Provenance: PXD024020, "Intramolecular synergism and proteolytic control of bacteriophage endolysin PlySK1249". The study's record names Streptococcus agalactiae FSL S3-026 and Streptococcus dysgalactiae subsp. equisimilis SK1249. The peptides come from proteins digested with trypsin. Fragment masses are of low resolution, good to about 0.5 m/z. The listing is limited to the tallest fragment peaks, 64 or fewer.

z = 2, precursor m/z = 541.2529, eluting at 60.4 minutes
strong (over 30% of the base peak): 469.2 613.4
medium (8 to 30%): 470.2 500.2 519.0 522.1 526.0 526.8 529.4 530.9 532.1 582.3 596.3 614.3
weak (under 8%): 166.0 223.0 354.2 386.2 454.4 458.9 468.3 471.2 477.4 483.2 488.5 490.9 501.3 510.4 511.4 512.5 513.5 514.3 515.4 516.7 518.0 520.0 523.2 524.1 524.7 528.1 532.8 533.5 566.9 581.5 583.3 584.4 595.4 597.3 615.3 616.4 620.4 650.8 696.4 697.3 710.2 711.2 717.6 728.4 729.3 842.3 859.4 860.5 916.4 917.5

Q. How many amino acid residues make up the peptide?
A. The peptide is 10 residues long.

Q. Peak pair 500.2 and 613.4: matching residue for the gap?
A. Subtraction gives 113.2, which matches the residue mass of leucine or isoleucine (L/I) (113.1).

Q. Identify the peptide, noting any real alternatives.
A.
1) VSQANIDMGF	99%

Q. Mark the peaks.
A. 223.0 -> y2 | 354.2 -> y3 | 386.2 -> b4 | 469.2 -> y4 | 470.2 -> y4 isotope | 500.2 -> b5 | 501.3 -> b5 isotope | 582.3 -> y5 | 583.3 -> y5 isotope | 596.3 -> b6-17 | 597.3 -> b6-17 isotope | 613.4 -> b6 | 614.3 -> b6 isotope | 696.4 -> y6 | 697.3 -> y6 isotope | 728.4 -> b7 | 729.3 -> b7 isotope | 859.4 -> b8 | 860.5 -> b8 isotope | 916.4 -> b9 | 917.5 -> b9 isotope

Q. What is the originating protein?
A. Protein B (P09879, Streptococcus agalactiae), residues 100 to 109 (not unique: other genes encoding it, 5).

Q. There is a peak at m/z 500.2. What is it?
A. mz=500.2; ion=b5; description=the first 5 residues (VSQAN), charge 1+

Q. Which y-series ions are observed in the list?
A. y2, y3, y4, y5 and y6.